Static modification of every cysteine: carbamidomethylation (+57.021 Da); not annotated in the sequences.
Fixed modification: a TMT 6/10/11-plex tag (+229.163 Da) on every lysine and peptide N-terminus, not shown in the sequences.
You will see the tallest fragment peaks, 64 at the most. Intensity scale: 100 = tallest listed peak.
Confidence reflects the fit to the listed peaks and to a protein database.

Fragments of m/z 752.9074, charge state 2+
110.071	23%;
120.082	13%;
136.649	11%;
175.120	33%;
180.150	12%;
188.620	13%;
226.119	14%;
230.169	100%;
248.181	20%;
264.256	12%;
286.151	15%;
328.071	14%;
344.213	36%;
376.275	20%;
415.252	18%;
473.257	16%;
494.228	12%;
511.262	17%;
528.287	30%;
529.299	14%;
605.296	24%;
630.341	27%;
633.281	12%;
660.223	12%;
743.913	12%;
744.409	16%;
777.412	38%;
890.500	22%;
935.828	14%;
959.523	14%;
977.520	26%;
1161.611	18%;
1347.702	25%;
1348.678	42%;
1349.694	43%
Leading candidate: NANTFISPQQR (prob. 99%)
Mass error: +0.4 ppm | Intensity explained: 59% | Bonds covered: 8 of 10 | Taxon: Homo sapiens
What each peak is: 120.08 (immonium F); 175.12 (y1); 226.12 (internal PQ); 230.17 (intact tag); 286.15 (y2-NH3); 344.21 (b1); 415.25 (b2); 511.26 (y4-NH3); 528.29 (y4); 529.30 (b3); 630.34 (b4); 743.91 (parent-H2O^2+); 744.41 (parent-H2O^2+ iso1); 777.41 (b5); 890.50 (b6); 959.52 (b7-H2O); 977.52 (b7); 1161.61 (y10)

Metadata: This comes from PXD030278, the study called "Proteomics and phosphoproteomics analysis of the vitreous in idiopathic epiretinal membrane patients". Sample source (organism): Homo sapiens. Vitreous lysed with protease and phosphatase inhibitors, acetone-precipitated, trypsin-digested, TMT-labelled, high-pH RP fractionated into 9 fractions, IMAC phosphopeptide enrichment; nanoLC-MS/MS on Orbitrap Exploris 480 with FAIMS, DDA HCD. Conditions of this sample: material: vitreous humor. Enzyme used for proteolysis: trypsin. Precursors were fragmented using HCD; instrument: Orbitrap Exploris 480.